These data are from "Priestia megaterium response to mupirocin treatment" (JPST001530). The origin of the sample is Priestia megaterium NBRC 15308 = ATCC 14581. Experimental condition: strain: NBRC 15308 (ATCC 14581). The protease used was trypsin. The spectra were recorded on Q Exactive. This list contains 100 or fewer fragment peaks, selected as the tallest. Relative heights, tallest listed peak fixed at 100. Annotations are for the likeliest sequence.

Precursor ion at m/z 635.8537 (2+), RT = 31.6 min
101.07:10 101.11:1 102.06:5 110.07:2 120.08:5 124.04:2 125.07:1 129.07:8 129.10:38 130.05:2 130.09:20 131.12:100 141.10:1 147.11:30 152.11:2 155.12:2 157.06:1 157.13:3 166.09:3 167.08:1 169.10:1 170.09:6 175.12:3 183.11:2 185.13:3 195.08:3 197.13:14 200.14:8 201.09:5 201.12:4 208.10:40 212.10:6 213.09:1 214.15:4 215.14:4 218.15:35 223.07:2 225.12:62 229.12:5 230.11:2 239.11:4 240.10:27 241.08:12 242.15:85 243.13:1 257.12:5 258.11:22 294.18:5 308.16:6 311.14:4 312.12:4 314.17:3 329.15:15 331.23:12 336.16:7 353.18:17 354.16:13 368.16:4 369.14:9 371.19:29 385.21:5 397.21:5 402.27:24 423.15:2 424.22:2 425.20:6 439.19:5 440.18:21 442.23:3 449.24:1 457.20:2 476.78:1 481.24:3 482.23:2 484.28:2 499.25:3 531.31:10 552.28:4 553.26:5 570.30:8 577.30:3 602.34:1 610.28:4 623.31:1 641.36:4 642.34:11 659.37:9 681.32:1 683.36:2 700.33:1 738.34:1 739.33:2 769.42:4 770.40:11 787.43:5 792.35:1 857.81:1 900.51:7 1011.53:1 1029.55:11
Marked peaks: y1 +K = 147.11, y2 +A = 218.15, y3 +I = 331.23, y4 +A = 402.27, y5 +E = 531.31, y6 +Q = 659.37, y7 +Q = 787.43, y8 +L = 900.51, y9 +E = 1029.55, b2 +LQ = 242.15, b3 +E = 371.19, b4 +L = 484.28, y1-H2O = 129.10, y1-NH3 = 130.09, y2-H2O = 200.14, y2-NH3 = 201.12, y6-H2O = 641.36, y6-NH3 = 642.34, y7-H2O = 769.42, y7-NH3 = 770.40, y7-H2O²⁺ = 385.21, b2-NH3 = 225.12, b3-H2O = 353.18, b3-NH3 = 354.16, a2 = 214.15, int AI-CO = 157.13, int AI = 185.13, int EA = 201.09, int EL-CO = 215.14, int QE-CO = 230.11, int QE-H2O = 240.10, int EL = 243.13, int QQ = 257.12, int QE = 258.11, int QEA-H2O = 311.14, int EAI = 314.17, int QEA = 329.15, int QEAI = 442.23, int QQEA = 457.20, int QELQ = 499.25, immonium Q = 101.07, immonium K = 101.11, immonium E = 102.06
Proposed sequence: LQELQQEAIAK (99%)
Modified residues: none
Formula: C55H95N15O19
Precursor mass error: -0.0 ppm
Matched intensity: 62%
Bond coverage: 9 of 10
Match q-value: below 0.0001
Protein match: Phenylalanine--tRNA ligase alpha subunit (pheS, A0A0B6ANQ7)
Protein positions: 5-15
Species: Priestia megaterium
Measured neutral mass: 1269.693 Da
Stretches of unproven order: L1-Q2